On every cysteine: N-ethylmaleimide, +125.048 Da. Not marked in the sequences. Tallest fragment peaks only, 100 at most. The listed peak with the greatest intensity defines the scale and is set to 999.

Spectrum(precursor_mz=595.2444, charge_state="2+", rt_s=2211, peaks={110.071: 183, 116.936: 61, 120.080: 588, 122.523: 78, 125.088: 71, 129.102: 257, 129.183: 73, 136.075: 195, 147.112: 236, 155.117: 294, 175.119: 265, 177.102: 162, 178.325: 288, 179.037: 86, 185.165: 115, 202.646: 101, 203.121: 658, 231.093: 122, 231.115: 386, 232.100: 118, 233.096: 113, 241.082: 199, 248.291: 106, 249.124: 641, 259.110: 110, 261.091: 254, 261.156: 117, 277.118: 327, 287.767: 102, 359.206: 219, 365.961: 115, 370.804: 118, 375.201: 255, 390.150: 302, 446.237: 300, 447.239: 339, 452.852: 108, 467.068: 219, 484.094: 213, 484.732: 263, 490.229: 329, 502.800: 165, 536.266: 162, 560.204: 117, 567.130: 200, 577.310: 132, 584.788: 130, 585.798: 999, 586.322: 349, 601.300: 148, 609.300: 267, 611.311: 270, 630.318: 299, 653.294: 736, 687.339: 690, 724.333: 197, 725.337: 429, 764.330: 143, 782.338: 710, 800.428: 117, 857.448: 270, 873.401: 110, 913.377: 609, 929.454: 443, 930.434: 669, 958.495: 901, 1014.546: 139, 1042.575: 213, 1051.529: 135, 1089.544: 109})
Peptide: EFMEYDNNK
How sure: secure
Monoisotopic mass: 1188.4757 Da | Matched intensity: 29% | Bonds covered: 7 of 8 | Observed mass: 1188.474 Da
Assigned peaks: 147.112 y1 +K; 261.156 y2 +N; 375.201 y3 +N; 490.229 y4 +D; 653.294 y5 +Y; 782.338 y6 +E; 913.377 y7 +M; 277.118 b2 +EF; 129.102 y1-H2O; 764.330 y6-H2O; 259.110 b2-H2O; 390.150 b3-H2O; 249.124 a2; 120.080 Imm-F; 136.075 Imm-Y

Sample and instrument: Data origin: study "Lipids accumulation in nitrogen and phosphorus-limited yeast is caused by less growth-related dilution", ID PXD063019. Organisms in this study: Yarrowia lipolytica and Rhodotorula toruloides. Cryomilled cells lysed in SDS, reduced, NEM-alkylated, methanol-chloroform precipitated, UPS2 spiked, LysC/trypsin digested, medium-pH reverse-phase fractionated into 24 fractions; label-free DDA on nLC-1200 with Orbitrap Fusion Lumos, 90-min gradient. Conditions of this sample: strain: IFO0880; material: cells; method: label-free data-dependent acquisition, Orbitrap Fusion Lumos. The digesting enzyme was trypsin. Fragmented by HCD.